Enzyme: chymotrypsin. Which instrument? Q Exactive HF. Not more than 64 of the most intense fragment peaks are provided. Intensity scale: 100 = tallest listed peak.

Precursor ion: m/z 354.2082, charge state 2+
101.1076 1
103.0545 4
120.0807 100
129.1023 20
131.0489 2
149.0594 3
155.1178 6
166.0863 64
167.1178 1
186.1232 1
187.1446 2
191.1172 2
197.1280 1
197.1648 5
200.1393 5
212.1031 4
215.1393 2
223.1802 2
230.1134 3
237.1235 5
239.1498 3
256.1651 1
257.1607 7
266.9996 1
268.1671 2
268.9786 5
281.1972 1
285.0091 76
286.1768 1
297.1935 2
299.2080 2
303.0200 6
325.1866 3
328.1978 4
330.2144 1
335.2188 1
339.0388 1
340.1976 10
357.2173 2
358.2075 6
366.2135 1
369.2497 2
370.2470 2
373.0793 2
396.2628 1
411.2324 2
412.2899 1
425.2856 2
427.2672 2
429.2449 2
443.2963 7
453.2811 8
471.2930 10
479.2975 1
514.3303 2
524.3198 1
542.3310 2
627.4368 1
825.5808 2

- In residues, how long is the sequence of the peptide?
  Its length is 7 residues.

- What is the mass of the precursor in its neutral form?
  Using (m/z − 1.00728) × 2, the mass is 706.402 Da.

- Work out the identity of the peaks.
  166.0863: y1
237.1235: y2
186.1232: b2
257.1607: b3
358.2075: b4
471.2930: b5
542.3310: b6
239.1498: b3-H2O
340.1976: b4-H2O
453.2811: b5-H2O
524.3198: b6-H2O
101.1076: a1
330.2144: a4
443.2963: a5
187.1446: internal TL-CO
197.1280: internal TL-H2O
212.1031: internal GAT-H2O
215.1393: internal TL
230.1134: internal GAT
268.1671: internal ATL-H2O
286.1768: internal ATL
120.0807: immonium F

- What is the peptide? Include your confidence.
  KGATLAF (prob. 99%)

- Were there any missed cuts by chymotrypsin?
  1 in total, after L5.